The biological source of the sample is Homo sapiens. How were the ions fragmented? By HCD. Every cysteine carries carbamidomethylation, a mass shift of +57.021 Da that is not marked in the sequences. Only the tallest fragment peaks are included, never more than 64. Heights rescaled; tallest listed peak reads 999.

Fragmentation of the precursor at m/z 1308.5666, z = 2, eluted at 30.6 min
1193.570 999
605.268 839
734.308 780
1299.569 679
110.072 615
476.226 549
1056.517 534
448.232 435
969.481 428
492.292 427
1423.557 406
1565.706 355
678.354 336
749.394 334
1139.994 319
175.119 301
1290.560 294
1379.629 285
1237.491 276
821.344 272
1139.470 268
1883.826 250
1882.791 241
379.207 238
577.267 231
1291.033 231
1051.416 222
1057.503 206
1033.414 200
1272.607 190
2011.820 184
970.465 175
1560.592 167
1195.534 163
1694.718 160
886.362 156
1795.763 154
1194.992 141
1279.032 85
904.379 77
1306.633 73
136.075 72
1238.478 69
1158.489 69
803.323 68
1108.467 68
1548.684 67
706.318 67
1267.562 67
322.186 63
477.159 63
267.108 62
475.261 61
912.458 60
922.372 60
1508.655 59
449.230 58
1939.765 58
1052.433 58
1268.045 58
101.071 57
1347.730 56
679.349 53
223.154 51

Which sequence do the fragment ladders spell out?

With m/z 1308.5666 and charge 2+, the precursor has a neutral mass of 2615.119 Da.

In the y series, reading runs from the C-terminus and begins at water plus a proton (19.018):
y1 175.119: +156.101 = R
y2 322.186: +147.067 = F
y3 379.207: +57.021 = G
y4 492.292: +113.085 = L/I
y 678.354: +186.062 = perhaps W, or A + D, or E + G (order unknown)
y 749.394: +71.040 = A
y 912.458: +163.064 = Y
y 969.481: +57.023 = G
y 1056.517: +87.036 = S
y 1193.570: +137.053 = H
y 1379.629: +186.059 = perhaps A + D, or E + G (order unknown)
y 1508.655: +129.026 = E
y 1694.718: +186.063 = perhaps W, or A + D, or E + G (order unknown)
y 1795.763: +101.045 = T
y 1882.791: +87.028 = S
The gap from the last y ion to the whole peptide (MH+) is 733.33, which corresponds to an unread stretch

b series (read from the N-terminus; start 1.007, a proton):
b 476.226: +475.219 = an unread stretch
b 605.268: +129.042 = E
b 734.308: +129.040 = E
b 821.344: +87.036 = S
b 922.372: +101.028 = T
b 1051.416: +129.044 = E
b 1237.491: +186.075 = perhaps W, or A + D, or E + G (order unknown)
b 1423.557: +186.066 = perhaps W, or A + D, or E + G (order unknown)

Between the cleavages of b 1051.416 and y 1508.655, by the precursor mass: 57.06 = G

So far the sequence reads <475.219>EESTEGE<186.066>HSGYA<186.062>LGFR, with masses in place of the unread parts. L = Leu or Ile.

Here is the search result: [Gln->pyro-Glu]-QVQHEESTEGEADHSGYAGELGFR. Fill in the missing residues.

475.219 Da is [Gln->pyro-Glu]-QVQH, whose residues add up to 475.218.
186.066 Da is AD, whose residues add up to 186.064.
186.062 Da is GE, whose residues add up to 186.064.
The whole peptide comes to 2615.116 Da, against 2615.119 measured.

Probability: 99%
Explained peaks: Q immonium (101.071) | H immonium (110.072) | Y immonium (136.075) | y1 (175.119) | internal-HE (267.108) | y2 (322.186) | y3 (379.207) | a4 (448.232) | y4-17 (475.261) | b4 (476.226) | y4 (492.292) | a5 (577.267) | b5 (605.268) | y6 (678.354) | a6 (706.318) | b6 (734.308) | y7 (749.394) | b7-18 (803.323) | b7 (821.344) | b8-18 (904.379) | y8 (912.458) | b8 (922.372) | y9 (969.481) | b9-18 (1033.414) | b9 (1051.416) | y10 (1056.517) | b10 (1108.467) | y21^2 (1139.470) | y11 (1193.570) | y22-17^2 (1194.992) | b11 (1237.491) | parent-18^2 (1299.569) | y13 (1379.629) | b13 (1423.557) | y14 (1508.655) | y15-17 (1548.684) | b14 (1560.592) | y15 (1565.706) | y16 (1694.718) | y17 (1795.763) | y18 (1882.791)